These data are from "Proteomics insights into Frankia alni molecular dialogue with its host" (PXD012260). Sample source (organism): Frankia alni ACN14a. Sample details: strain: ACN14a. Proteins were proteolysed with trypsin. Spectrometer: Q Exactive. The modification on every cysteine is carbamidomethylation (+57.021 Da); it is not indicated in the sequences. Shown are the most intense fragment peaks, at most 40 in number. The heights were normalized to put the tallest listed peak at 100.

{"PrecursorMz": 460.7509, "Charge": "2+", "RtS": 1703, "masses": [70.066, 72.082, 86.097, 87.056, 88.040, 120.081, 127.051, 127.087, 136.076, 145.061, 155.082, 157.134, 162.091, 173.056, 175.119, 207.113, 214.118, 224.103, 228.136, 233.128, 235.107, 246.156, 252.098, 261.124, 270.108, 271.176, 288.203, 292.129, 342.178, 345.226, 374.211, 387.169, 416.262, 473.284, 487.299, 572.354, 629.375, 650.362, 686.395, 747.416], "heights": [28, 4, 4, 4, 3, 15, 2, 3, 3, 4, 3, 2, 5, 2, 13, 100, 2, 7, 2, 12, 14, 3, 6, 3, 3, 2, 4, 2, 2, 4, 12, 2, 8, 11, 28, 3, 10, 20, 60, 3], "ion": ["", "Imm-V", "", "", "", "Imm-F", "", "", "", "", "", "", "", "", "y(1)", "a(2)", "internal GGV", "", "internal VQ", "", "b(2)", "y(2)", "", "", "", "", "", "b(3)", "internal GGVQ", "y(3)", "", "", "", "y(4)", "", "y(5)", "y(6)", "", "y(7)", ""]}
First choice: SFGGVQVAR
Confidence: 0.99
Alternatives: none found
Mods: none
Cleavages seen: 7 of 8
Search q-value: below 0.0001
Species: Frankia alni
Another precursor seems to contribute: DGPYAQLR [z=2] - b(2) 173.056, b(3) 270.108, y(2) 288.203, y(3) 416.262, y(4) 487.299, y(5) 650.362, y(6) 747.416